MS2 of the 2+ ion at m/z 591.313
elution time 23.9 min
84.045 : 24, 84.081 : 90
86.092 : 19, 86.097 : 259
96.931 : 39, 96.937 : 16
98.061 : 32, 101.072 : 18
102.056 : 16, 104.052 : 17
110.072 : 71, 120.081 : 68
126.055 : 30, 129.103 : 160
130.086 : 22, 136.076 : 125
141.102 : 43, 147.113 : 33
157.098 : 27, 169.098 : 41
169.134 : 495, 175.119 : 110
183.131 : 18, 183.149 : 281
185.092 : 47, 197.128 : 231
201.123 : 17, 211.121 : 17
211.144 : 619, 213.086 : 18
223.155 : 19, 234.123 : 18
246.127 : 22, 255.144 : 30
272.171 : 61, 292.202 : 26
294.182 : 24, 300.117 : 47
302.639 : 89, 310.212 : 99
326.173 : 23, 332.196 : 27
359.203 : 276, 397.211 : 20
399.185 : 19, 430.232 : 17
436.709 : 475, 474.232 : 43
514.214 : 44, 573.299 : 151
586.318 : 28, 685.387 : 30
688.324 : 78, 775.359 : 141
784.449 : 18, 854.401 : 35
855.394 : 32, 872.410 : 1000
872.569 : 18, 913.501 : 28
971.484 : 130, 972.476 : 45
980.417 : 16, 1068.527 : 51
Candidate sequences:
- IPVPSDVDSPR, probability 99%
Modified residues: none | Chemical formula: C51H84N14O18 | Monoisotopic mass: 1180.6088 Da | Share of listed intensity explained: 78% | From protein: Clathrin coat assembly protein ap 1 (EmuJ_000044900, A0A087VWU2) | Protein positions: 314-324 | Species: Echinococcus multilocularis
Identified fragments: y8 872.410, b2 211.144, PV-CO internal 169.134, y8^2 436.709, a2 183.149, y3 359.203, Imm-L/I 86.097, PV internal 197.128, y5 573.299, y7 775.359, y9 971.484, y1 175.119, b3 310.212, y6 688.324, y2 272.171, y10 1068.527, PS internal 185.092, PSD internal 300.117, PSDVD internal 514.214, y4 474.232, y8-H2O 854.401, y2-NH3 255.144, PS-CO internal 157.098, b3-H2O 292.202, PVP internal 294.182, VPSD internal 399.185

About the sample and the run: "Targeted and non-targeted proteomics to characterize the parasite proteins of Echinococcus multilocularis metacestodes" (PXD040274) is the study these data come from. Derived from Echinococcus multilocularis. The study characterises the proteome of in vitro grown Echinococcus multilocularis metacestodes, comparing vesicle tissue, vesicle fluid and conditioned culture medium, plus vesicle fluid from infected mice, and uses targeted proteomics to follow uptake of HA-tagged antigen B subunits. The sample: material: metacestode vesicle tissue; method: nanoLC C18, Q Exactive, data-dependent label-free. Digestion protease: trypsin. The method of fragmentation was HCD.